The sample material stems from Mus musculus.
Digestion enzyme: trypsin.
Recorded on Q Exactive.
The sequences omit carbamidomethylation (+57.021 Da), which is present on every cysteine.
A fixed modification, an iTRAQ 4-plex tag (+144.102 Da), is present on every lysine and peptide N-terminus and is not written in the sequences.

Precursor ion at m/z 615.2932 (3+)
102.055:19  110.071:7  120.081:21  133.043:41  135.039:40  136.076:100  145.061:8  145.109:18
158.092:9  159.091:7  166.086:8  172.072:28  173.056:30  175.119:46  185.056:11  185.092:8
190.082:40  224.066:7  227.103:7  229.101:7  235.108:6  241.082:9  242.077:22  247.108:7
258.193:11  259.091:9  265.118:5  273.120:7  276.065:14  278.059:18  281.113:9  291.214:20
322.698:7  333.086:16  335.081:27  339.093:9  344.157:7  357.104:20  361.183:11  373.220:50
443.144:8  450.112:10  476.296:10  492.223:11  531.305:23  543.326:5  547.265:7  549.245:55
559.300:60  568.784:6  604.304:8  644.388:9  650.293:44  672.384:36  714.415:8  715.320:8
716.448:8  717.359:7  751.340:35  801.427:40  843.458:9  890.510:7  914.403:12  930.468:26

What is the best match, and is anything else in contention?
IDWIEEYTTGMADR
Conf.: 99%

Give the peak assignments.
ion	m/z
imm(E)	102.055
imm(Y)	136.076
cleaved tag	145.109
y1-NH3	158.092
imm(W)	159.091
y1	175.119
internal EE-H2O	241.082
internal YT-H2O	247.108
b1	258.193
internal EE	259.091
internal YT	265.118
y2-NH3	273.120
y3-NH3	344.157
y3	361.183
b2	373.220
y4	492.223
a3	531.305
y5	549.245
b3	559.300
a4	644.388
y6	650.293
b4	672.384
y7	751.340
b5	801.427
y8	914.403
b6	930.468

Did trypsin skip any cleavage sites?
Zero.

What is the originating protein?
Alpha-1,3/1,6-mannosyltransferase ALG2 (Alg2, Q9DBE8), residues 159 to 172.

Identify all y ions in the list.
y1, y3, y4, y5, y6, y7 and y8.